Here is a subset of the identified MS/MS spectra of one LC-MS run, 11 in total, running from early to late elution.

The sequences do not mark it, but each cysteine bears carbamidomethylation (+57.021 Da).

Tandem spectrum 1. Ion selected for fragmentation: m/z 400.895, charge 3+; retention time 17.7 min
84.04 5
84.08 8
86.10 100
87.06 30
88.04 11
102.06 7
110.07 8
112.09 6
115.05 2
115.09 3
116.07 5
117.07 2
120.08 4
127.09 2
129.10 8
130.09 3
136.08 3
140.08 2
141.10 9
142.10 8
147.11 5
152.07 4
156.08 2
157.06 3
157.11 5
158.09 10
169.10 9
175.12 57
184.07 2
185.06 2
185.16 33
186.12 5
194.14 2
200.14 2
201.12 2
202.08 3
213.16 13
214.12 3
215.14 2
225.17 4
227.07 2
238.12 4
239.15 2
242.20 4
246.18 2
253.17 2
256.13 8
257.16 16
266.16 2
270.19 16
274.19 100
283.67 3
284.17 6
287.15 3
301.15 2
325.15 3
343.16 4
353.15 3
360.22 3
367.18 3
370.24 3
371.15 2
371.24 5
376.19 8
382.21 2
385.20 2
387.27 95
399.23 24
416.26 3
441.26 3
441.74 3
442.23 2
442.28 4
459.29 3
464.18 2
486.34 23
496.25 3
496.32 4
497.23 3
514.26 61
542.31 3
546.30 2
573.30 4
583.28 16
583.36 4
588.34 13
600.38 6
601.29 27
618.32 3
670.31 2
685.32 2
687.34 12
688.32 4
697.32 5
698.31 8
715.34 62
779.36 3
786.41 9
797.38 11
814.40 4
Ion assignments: 175.12 is y1 +R, 274.19 is y2 +V, 387.27 is y3 +I, 194.14 is y3++, 486.34 is y4 +V, 600.38 is y5 +N, 270.19 is b2 +RL, 399.23 is b3 +E, 514.26 is b4 +D, 601.29 is b5 +S, 301.15 is b5++, 715.34 is b6 +N, 814.40 is b7 +V, 157.11 is y1-H2O, 158.09 is y1-NH3, 257.16 is y2-NH3, 370.24 is y3-NH3, 583.36 is y5-NH3, 253.17 is b2-NH3, 127.09 is b2-NH3++, 382.21 is b3-NH3, 496.25 is b4-H2O, 497.23 is b4-NH3, 583.28 is b5-H2O, 697.32 is b6-H2O, 698.31 is b6-NH3, 797.38 is b7-NH3, 242.20 is a2, 371.24 is a3, 573.30 is a5, 687.34 is a6, 786.41 is a7, 184.07 is int(SN-H2O), 185.16 is int(VI-CO), 186.12 is int(NV-CO), 202.08 is int(SN), 213.16 is int(VI), 214.12 is int(NV), 84.04 is imm E-H2O, 86.10 is imm L/I, 87.06 is imm N, 88.04 is imm D, 102.06 is imm E, 112.09 is imm R-NH3
Candidate: RLEDSNVIVR, 99%
Monoisotopic mass: 1199.6622 Da
Bond coverage: 8 of 9
Species: Pseudoramibacter alactolyticus
Precursor neutral mass: 1199.663 Da

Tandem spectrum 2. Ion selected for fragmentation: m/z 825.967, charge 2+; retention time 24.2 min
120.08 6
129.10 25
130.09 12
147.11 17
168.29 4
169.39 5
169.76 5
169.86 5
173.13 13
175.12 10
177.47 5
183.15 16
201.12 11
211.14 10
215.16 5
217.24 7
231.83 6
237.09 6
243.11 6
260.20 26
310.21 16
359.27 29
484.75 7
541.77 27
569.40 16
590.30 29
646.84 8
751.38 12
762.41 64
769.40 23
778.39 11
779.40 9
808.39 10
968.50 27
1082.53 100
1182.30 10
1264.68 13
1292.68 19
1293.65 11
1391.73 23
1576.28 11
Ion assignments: 147.11 is y1 +K, 260.20 is y2 +L, 359.27 is y3 +V, 569.40 is y5 +PI, 769.40 is b7, 968.50 is b10 +AGA, 484.75 is b10++, 1082.53 is b11 +N, 541.77 is b11++, 590.30 is b12++ +P, 1292.68 is b13 +I, 646.84 is b13++, 1391.73 is b14 +V, 129.10 is y1-H2O, 130.09 is y1-NH3, 751.38 is b7-H2O, 1264.68 is a13, 183.15 is int(PI-CO), 211.14 is int(PI), 243.11 is int(GAN), 310.21 is int(PIV)
Candidate: EGNRNVVAGANPIVLK, 90%
Monoisotopic mass: 1649.9213 Da
Bond coverage: 7 of 15
Species: Pseudoramibacter alactolyticus
Precursor neutral mass: 1649.919 Da

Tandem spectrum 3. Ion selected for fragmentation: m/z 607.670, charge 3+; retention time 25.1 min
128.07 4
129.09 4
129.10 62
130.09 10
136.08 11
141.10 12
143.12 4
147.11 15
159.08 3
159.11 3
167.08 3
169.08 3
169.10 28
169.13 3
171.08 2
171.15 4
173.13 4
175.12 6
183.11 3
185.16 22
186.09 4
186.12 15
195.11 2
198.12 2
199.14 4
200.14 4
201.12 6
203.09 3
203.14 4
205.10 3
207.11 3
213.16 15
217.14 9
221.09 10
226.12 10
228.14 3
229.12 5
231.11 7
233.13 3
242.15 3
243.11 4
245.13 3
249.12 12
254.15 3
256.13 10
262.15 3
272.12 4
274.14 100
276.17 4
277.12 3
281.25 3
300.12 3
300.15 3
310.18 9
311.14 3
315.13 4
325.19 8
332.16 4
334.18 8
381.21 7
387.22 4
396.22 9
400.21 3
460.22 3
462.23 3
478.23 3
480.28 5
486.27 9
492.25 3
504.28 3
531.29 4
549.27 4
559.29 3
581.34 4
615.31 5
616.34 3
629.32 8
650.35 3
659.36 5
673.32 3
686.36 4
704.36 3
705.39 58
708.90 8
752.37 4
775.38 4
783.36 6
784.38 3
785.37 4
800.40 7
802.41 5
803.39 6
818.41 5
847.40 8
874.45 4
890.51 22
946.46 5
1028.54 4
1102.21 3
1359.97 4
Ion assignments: 147.11 is y1 +K, 310.18 is y2 +Y, 381.21 is y3 +A, 480.28 is y4 +V, 705.39 is y6 +PQ, 890.51 is y8 +GK, 659.36 is y12++, 708.90 is y13++ +V, 277.12 is b2 +EF, 504.28 is b4 +KV, 704.36 is b6 +EA, 818.41 is b7 +N, 129.10 is y1-H2O, 130.09 is y1-NH3, 650.35 is y12-H2O++, 486.27 is b4-H2O, 615.31 is b5-H2O, 686.36 is b6-H2O, 800.40 is b7-H2O, 249.12 is a2, 300.15 is int(VEA), 315.13 is int(EAN), 325.19 is int(PQV), 334.18 is int(VAY), 396.22 is int(PQVA), 462.23 is int(QVAY), 559.29 is int(PQVAY), 136.08 is imm Y
Candidate: EFKVEANIGKPQVAYK, 99%
Monoisotopic mass: 1819.9832 Da
Bond coverage: 11 of 15
Species: Pseudoramibacter alactolyticus
Precursor neutral mass: 1819.988 Da

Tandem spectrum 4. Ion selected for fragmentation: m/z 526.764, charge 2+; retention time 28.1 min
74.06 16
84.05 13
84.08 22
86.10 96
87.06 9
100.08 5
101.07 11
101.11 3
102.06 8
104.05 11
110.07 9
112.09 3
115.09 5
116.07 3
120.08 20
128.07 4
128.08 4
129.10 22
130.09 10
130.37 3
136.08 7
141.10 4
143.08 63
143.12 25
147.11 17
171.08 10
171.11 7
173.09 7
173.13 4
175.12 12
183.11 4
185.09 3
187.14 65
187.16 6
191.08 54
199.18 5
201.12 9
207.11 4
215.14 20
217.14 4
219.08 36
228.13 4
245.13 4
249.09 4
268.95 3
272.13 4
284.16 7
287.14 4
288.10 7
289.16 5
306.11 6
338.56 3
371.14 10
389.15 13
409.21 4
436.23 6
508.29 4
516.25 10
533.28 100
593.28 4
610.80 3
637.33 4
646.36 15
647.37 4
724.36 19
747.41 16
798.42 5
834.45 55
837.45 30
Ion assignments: 175.12 is y1 +R, 289.16 is y3 +GG, 436.23 is y4 +F, 533.28 is y5 +P, 646.36 is y6 +L, 747.41 is y7 +T, 834.45 is y8 +S, 219.08 is b2 +SM, 306.11 is b3 +S, 272.13 is y3-NH3, 516.25 is y5-NH3, 409.21 is y8-NH3++, 288.10 is b3-H2O, 389.15 is b4-H2O, 191.08 is a2, 187.14 is int(TL-CO), 215.14 is int(TL), 217.14 is int(PF-CO), 245.13 is int(PF), 74.06 is imm T, 86.10 is imm L/I, 104.05 is imm M, 112.09 is imm R-NH3, 120.08 is imm F
Candidate: SMSTLPFGGR, 99%
Monoisotopic mass: 1051.5121 Da
Bond coverage: 7 of 9
Species: Pseudoramibacter alactolyticus
Precursor neutral mass: 1051.513 Da

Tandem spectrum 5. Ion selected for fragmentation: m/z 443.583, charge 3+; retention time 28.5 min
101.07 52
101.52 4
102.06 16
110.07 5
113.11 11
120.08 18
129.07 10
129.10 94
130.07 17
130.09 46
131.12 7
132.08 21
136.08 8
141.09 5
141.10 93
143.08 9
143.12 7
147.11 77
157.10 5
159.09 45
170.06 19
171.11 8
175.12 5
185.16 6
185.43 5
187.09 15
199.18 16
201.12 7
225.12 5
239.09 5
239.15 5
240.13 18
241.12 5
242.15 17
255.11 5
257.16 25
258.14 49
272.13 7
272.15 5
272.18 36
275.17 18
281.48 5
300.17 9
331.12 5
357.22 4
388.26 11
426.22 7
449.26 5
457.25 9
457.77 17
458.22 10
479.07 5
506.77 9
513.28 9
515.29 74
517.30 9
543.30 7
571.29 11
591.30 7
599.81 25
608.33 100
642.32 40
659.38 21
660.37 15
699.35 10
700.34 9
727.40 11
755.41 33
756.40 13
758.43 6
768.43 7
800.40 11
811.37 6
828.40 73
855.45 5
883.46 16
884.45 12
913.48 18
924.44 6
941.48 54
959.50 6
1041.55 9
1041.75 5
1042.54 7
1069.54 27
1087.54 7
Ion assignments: 147.11 is y1 +K, 275.17 is y2 +Q, 388.26 is y3 +L, 517.30 is y4 +E, 758.43 is y6 +LQ, 457.77 is y7++ +R, 515.29 is y8++ +D, 608.33 is y9++ +W, 300.17 is b2 +LW, 571.29 is b4 +DR, 941.48 is b7 +LQE, 129.10 is y1-H2O, 130.09 is y1-NH3, 257.16 is y2-H2O, 258.14 is y2-NH3, 449.26 is y7-NH3++, 506.77 is y8-NH3++, 599.81 is y9-NH3++, 272.18 is a2, 543.30 is a4, 458.22 is int(WDR), 513.28 is int(DRLQ), 101.07 is imm Q, 102.06 is imm E, 159.09 is imm W
Candidate: LWDRLQELQK, 99%
Monoisotopic mass: 1327.7248 Da
Bond coverage: 8 of 9
Species: Pseudoramibacter alactolyticus
Precursor neutral mass: 1327.727 Da

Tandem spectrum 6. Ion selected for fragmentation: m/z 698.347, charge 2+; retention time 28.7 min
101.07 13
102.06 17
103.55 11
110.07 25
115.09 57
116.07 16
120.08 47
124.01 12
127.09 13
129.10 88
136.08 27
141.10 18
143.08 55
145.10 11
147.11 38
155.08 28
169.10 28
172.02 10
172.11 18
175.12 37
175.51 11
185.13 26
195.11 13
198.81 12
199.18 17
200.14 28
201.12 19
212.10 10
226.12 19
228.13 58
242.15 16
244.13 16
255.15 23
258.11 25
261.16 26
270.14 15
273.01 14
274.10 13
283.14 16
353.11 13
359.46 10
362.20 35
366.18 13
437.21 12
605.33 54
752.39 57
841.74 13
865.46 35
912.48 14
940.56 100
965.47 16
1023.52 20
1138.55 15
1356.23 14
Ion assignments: 147.11 is y1 +K, 261.16 is y2 +N, 362.20 is y3 +T, 605.33 is y6 +GSV, 752.39 is y7 +F, 865.46 is y8 +L, 1138.55 is y11 +DGT, 143.08 is b2 +AA, 258.11 is b3 +D, 129.10 is y1-H2O, 244.13 is y2-NH3, 115.09 is a2, 120.08 is imm F
Candidate: AADDGTLFGSVTNK, 90%
Monoisotopic mass: 1394.6678 Da
Bond coverage: 8 of 13
Species: Pseudoramibacter alactolyticus
Precursor neutral mass: 1394.679 Da

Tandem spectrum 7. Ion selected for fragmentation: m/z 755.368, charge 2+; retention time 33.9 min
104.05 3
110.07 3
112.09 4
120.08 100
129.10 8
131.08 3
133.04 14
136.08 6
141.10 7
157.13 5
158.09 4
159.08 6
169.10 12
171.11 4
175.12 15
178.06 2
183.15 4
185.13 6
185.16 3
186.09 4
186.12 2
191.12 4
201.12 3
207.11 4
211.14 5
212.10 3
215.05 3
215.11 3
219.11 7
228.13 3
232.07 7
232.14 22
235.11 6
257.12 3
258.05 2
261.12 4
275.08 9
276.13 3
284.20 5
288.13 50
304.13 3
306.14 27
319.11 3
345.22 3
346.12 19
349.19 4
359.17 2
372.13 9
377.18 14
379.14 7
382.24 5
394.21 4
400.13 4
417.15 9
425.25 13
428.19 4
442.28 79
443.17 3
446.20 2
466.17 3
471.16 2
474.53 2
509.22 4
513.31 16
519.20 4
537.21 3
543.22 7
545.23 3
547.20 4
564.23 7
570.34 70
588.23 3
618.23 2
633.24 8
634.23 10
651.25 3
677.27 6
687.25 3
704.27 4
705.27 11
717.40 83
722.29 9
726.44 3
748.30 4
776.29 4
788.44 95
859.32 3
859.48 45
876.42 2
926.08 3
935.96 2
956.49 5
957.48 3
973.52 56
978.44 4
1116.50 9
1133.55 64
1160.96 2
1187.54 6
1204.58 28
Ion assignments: 175.12 is y1 +R, 232.14 is y2 +G, 345.22 is y3 +I, 442.28 is y4 +P, 513.31 is y5 +A, 570.34 is y6 +G, 717.40 is y7 +F, 788.44 is y8 +A, 859.48 is y9 +A, 973.52 is y10 +N, 1133.55 is y11 +C, 1204.58 is y12 +A, 159.08 is b2 +AS, 306.14 is b3 +F, 377.18 is b4 +A, 537.21 is b5 +C, 651.25 is b6 +N, 722.29 is b7 +A, 158.09 is y1-NH3, 215.11 is y2-NH3, 425.25 is y4-NH3, 956.49 is y10-NH3, 288.13 is b3-H2O, 359.17 is b4-H2O, 519.20 is b5-H2O, 633.24 is b6-H2O, 634.23 is b6-NH3, 705.27 is b7-NH3, 131.08 is a2, 349.19 is a4, 509.22 is a5, 141.10 is int(AP-CO), 169.10 is int(AP), 171.11 is int(IG), 183.15 is int(PI-CO), 186.09 is int(NA), 191.12 is int(FA-CO), 207.11 is int(SF-CO), 211.14 is int(PI), 219.11 is int(FA), 232.07 is int(AC), 235.11 is int(SF), 257.12 is int(NAA), 275.08 is int(CN), 276.13 is int(AFG), 346.12 is int(ACN), 379.14 is int(FAC), 417.15 is int(ACNA), 466.17 is int(SFAC), 112.09 is imm R-NH3, 120.08 is imm F, 133.04 is imm C(cam)
Candidate: ASFACNAAFGAPIGR, 99%
Monoisotopic mass: 1508.7194 Da
Bond coverage: 13 of 14
Species: Pseudoramibacter alactolyticus
Precursor neutral mass: 1508.721 Da

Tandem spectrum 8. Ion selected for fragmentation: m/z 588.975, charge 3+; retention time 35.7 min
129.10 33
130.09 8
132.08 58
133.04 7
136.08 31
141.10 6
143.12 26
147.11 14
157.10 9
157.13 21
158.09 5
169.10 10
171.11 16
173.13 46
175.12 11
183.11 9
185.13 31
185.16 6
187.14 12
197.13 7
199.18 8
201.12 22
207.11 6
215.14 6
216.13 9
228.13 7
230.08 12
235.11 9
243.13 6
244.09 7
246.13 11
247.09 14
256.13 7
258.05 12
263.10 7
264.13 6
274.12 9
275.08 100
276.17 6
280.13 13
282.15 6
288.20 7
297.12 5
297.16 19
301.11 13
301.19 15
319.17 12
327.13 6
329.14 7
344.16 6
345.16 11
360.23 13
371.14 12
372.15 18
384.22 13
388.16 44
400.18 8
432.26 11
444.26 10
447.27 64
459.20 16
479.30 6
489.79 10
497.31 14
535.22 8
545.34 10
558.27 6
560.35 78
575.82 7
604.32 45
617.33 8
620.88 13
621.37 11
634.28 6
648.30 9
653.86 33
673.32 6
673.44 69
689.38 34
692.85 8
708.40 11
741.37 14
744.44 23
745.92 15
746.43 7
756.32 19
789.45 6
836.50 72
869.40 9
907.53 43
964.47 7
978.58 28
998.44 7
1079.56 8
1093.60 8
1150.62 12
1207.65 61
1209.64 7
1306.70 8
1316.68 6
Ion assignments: 147.11 is y1 +K, 360.23 is y3 +GR, 447.27 is y4 +S, 560.35 is y5 +I, 673.44 is y6 +L, 836.50 is y7 +Y, 907.53 is y8 +A, 978.58 is y9 +A, 489.79 is y9++, 1093.60 is y10 +D, 1150.62 is y11 +G, 575.82 is y11++, 1207.65 is y12 +G, 604.32 is y12++, 1306.70 is y13 +V, 653.86 is y13++, 689.38 is y14++ +A, 745.92 is y15++ +L, 275.08 is b2 +NC, 388.16 is b3 +L, 459.20 is b4 +A, 558.27 is b5 +V, 129.10 is y1-H2O, 130.09 is y1-NH3, 258.05 is b2-NH3, 371.14 is b3-NH3, 247.09 is a2, 143.12 is int(AV-CO), 157.10 is int(VG), 157.13 is int(LA-CO), 171.11 is int(AV), 173.13 is int(IS-CO), 183.11 is int(IS-H2O), 185.13 is int(LA), 201.12 is int(IS), 207.11 is int(AY-CO), 228.13 is int(AVG), 230.08 is int(GGD), 235.11 is int(AY), 244.09 is int(GDA), 246.13 is int(CL-CO), 274.12 is int(CL), 301.11 is int(GGDA), 329.14 is int(VGGD), 345.16 is int(CLA), 133.04 is imm C(cam), 136.08 is imm Y
Candidate: NCLAVGGDAAYLISGRK, 99%
Monoisotopic mass: 1763.8989 Da
Bond coverage: 14 of 16
Species: Pseudoramibacter alactolyticus
Precursor neutral mass: 1763.903 Da

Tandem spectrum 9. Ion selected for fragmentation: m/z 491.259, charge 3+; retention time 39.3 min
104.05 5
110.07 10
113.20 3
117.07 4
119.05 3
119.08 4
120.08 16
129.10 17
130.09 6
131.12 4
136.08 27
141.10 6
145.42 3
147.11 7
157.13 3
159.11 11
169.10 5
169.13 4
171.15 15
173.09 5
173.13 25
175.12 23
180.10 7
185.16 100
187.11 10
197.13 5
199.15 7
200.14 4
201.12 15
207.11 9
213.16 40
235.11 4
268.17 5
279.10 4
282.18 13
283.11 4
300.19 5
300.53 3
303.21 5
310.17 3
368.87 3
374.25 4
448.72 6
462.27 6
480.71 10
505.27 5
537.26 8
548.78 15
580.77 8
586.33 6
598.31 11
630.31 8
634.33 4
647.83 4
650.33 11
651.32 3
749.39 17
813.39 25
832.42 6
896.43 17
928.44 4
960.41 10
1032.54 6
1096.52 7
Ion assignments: 175.12 is y1 +R, 303.21 is y2 +K, 374.25 is y3 +A, 650.33 is y5 +EM[Oxidation], 813.39 is y6 +Y, 960.41 is y7 +M[Oxidation], 480.71 is y7++, 537.26 is y8++ +L, 580.77 is y9++ +S, 630.31 is y10++ +V, 213.16 is b2 +IV, 586.33 is y5-CH4SO, 749.39 is y6-CH4SO, 448.72 is y7-CH4SO++, 548.78 is y9-CH4SO++, 598.31 is y10-CH4SO++, 185.16 is a2, 159.11 is int(VS-CO), 169.10 is int(VS-H2O), 173.13 is int(SL-CO), 187.11 is int(VS), 201.12 is int(SL), 282.18 is int(VSL-H2O), 300.19 is int(VSL), 104.05 is imm M, 136.08 is imm Y
Candidate: IVVSLM[Oxidation]YEM[Oxidation]AKR, 99%
Monoisotopic mass: 1470.7575 Da
Bond coverage: 9 of 11
Species: Pseudoramibacter alactolyticus
Precursor neutral mass: 1470.755 Da

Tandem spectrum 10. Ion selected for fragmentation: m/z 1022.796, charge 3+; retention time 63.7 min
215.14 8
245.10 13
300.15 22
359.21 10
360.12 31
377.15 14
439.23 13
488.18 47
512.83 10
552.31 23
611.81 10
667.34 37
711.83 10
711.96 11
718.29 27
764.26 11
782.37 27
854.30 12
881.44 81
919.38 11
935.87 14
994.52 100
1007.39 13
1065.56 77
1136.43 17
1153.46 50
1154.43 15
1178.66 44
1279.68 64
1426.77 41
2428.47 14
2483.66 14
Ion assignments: 439.23 is y3 +TYR, 552.31 is y4 +L, 667.34 is y5 +D, 782.37 is y6 +D, 881.44 is y7 +V, 994.52 is y8 +I, 1065.56 is y9 +A, 1178.66 is y10 +L, 1279.68 is y11 +T, 1426.77 is y12 +F, 1153.46 is b10, 1007.39 is b9-NH3, 1136.43 is b10-NH3, 215.14 is int(TL), 245.10 is int(PM[Oxidation]), 360.12 is int(PM[Oxidation]D), 488.18 is int(PM[Oxidation]DQ)
Candidate: AVYDNM[Oxidation]NEAEPM[Oxidation]DQFTLAIVDDLTYR, 90%
Monoisotopic mass: 3065.3634 Da
Bond coverage: 11 of 25
Species: Pseudoramibacter alactolyticus
Precursor neutral mass: 3065.366 Da

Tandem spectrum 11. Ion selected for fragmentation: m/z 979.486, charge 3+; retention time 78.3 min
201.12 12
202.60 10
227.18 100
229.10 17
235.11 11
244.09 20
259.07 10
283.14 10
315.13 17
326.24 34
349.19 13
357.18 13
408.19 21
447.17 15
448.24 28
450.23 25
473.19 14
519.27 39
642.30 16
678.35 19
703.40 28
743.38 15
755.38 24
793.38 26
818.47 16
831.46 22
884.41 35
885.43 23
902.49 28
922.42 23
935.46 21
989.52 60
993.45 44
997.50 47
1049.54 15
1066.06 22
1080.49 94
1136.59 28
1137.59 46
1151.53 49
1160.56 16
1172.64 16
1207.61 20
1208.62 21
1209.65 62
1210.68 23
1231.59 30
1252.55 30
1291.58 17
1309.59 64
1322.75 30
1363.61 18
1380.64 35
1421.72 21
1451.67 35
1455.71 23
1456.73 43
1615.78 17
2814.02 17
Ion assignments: 349.19 is y3 +AMK, 450.23 is y4 +T, 283.14 is y5++ +D, 678.35 is y6 +I, 793.38 is y7 +D, 922.42 is y8 +E, 993.45 is y9 +A, 1080.49 is y10 +S, 1151.53 is y11 +A, 1252.55 is y12 +T, 1309.59 is y13 +G, 1380.64 is y14 +A, 1451.67 is y15 +A, 227.18 is b2 +IL, 326.24 is b3 +V, 1209.65 is b11, 1322.75 is b12 +I, 1291.58 is y13-H2O, 1363.61 is y14-NH3, 229.10 is int(PM), 235.11 is int(YA), 244.09 is int(NE), 357.18 is int(INE), 473.19 is int(EDID)
Candidate: ILVPMINEGIEIYAAGTASAEDIDTAMK, 90%
Monoisotopic mass: 2935.4559 Da
Bond coverage: 17 of 27
Species: Pseudoramibacter alactolyticus
Precursor neutral mass: 2935.436 Da

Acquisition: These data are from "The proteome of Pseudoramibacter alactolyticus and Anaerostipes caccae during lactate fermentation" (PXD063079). Organisms in this study: Anaerostipes caccae and Pseudoramibacter alactolyticus. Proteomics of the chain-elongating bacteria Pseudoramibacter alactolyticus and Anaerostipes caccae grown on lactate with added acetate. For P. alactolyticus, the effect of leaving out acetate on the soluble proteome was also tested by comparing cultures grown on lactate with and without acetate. The peptides result from digestion with trypsin. Instrument and fragmentation method: Q Exactive, HCD.